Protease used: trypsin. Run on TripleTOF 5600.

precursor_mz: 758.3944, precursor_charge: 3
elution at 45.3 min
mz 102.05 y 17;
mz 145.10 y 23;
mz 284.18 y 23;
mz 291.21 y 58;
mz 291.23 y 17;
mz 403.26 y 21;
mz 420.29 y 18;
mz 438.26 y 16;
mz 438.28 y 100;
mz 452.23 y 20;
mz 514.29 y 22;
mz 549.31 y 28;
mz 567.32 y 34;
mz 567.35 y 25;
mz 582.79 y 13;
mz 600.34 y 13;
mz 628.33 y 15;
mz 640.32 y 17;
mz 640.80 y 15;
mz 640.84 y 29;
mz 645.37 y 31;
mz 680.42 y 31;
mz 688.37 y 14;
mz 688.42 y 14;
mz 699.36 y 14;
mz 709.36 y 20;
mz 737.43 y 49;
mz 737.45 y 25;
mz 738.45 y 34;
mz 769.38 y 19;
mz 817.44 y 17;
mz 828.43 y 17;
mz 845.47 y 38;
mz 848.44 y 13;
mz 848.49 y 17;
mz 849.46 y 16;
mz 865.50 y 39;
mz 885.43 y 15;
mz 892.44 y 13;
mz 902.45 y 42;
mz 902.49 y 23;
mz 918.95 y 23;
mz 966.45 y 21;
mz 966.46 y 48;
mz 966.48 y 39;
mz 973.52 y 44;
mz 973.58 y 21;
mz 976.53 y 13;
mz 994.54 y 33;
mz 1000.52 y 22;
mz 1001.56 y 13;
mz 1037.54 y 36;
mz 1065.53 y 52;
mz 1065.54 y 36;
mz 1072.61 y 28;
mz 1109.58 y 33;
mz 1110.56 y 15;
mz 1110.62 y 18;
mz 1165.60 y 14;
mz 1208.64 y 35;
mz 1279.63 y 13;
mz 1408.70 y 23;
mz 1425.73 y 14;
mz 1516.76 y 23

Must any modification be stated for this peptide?
Yes, it carries an iTRAQ 4-plex tag on the N-terminus, oxidation on M3 and an iTRAQ 4-plex tag on K17.

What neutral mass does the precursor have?
2272.161 Da, obtained as 3 × (m/z − 1.00728).

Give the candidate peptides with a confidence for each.
(+144.10)-RFM(+15.99)NAEGVVDEQGLEFK(+144.10), very strong

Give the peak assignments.
291.21 y1 | 438.28 y2 | 567.32 y3 | 680.42 y4 | 737.43 y5 | 865.50 y6 | 994.54 y7 | 1208.64 y9 | 709.36 b4 | 966.46 b7 | 1065.53 b8 | 582.79 b9^2 | 1279.63 b10 | 640.32 b10^2 | 549.31 y3-H2O | 976.53 y7-H2O | 420.29 a2

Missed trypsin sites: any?
After R1; 1 in total.

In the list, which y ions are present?
y1, y2, y3, y4, y5, y6, y7 and y9.